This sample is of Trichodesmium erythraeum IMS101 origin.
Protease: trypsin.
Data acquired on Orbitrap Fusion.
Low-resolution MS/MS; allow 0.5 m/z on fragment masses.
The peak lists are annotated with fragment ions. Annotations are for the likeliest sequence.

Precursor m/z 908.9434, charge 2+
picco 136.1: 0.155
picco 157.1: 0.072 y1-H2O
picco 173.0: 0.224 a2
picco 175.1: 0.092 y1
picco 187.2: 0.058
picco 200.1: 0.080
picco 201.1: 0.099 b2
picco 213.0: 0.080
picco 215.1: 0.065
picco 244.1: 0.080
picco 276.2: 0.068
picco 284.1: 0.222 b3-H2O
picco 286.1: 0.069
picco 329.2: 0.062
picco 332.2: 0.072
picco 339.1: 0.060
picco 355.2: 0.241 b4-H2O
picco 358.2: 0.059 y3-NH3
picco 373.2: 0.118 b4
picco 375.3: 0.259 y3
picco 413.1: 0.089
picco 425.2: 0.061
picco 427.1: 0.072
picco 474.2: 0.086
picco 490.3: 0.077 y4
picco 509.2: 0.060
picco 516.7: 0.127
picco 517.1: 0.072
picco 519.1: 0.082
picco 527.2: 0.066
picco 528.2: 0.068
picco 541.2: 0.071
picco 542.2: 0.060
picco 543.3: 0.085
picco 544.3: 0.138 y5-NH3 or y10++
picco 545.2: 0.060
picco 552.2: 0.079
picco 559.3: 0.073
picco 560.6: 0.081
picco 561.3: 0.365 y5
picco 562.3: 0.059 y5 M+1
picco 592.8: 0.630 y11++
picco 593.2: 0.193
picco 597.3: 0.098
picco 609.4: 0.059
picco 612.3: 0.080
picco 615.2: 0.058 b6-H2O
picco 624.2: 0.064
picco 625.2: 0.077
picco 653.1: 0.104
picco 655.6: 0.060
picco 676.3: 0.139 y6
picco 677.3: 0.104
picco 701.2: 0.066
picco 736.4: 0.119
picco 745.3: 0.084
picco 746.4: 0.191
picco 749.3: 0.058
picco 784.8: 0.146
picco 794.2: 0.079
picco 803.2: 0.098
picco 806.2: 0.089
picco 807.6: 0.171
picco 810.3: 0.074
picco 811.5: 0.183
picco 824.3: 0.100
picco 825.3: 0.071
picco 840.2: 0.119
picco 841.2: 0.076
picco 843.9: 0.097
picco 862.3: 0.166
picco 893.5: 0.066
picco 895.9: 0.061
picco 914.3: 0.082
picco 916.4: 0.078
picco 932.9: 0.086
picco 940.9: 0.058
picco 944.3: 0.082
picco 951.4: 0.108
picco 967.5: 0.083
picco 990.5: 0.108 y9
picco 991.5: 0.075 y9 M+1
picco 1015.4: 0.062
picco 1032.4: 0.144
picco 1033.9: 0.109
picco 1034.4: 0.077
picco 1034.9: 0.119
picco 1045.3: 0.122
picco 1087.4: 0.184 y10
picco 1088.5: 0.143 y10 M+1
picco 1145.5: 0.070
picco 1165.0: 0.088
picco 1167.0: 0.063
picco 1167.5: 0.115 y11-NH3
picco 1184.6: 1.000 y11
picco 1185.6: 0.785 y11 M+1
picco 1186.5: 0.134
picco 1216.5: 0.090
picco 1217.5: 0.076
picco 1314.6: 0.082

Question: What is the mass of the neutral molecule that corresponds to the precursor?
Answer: Evaluating 2 × (m/z − 1.00728) gives 1815.872 Da.

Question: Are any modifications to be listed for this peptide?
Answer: None.

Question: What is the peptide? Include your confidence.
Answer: SLTAMEPPNSLDADSIR, 99%

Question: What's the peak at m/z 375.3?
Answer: m/z 375.3 represents y3, namely the last 3 residues (SIR), charge 1+.